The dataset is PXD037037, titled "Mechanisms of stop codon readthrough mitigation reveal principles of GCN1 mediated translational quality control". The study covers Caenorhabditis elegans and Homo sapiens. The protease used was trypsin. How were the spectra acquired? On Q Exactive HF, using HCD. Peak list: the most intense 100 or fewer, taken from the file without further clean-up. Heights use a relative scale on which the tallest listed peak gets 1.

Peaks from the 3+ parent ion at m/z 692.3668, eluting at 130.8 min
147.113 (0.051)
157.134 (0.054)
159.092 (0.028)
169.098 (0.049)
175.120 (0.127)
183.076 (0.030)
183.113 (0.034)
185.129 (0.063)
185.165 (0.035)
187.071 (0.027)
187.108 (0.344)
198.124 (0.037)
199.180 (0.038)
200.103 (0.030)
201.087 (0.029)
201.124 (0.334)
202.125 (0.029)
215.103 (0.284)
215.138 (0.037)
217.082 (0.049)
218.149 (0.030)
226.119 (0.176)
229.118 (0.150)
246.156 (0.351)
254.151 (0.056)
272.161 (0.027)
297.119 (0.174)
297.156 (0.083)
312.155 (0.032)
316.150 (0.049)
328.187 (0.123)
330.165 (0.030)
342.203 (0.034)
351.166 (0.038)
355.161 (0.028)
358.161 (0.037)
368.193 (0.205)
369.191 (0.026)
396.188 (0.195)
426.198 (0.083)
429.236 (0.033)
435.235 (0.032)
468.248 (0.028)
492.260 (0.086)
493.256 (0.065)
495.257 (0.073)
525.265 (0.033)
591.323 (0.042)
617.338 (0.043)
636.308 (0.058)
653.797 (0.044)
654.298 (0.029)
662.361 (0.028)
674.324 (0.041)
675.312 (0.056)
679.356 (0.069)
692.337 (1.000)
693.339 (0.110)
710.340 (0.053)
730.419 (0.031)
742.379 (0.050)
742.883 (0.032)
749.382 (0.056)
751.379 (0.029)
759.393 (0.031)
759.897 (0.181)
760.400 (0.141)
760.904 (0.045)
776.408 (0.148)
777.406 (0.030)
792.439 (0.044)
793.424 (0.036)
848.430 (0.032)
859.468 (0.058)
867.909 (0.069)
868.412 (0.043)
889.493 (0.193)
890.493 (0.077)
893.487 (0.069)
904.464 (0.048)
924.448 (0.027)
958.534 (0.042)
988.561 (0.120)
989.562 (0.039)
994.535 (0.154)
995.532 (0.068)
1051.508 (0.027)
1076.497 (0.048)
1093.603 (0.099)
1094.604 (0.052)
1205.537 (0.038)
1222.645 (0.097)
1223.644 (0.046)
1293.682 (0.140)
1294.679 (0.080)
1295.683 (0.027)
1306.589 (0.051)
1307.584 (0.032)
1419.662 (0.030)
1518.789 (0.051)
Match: DVLASAPQAEVTTLK(+58.01)NGFR
ID confidence: moderate, 75%
Close rivals: n/a
Measured neutral mass: 2074.079 Da
Ion assignments:
175.120,y1
187.108,a2
215.103,b2
254.151,internal LAS-H2O
272.161,internal LAS
297.156,internal APQ
312.155,internal EVT-H2O
328.187,b3
330.165,internal EVT
368.193,internal APQA
426.198,internal PQAE
468.248,b5-H2O
493.256,y4
525.265,internal PQAEV
679.356,y5
751.379,y13-NH3²⁺
759.897,y13²⁺
760.400,y13²⁺ isotope
760.904,y13²⁺ 2nd isotope
792.439,y6
893.487,y7
994.535,y8
995.532,y8 isotope
1093.603,y9
1094.604,y9 isotope
1222.645,y10
1223.644,y10 isotope
1293.682,y11
1294.679,y11 isotope
1295.683,y11 2nd isotope
1518.789,y13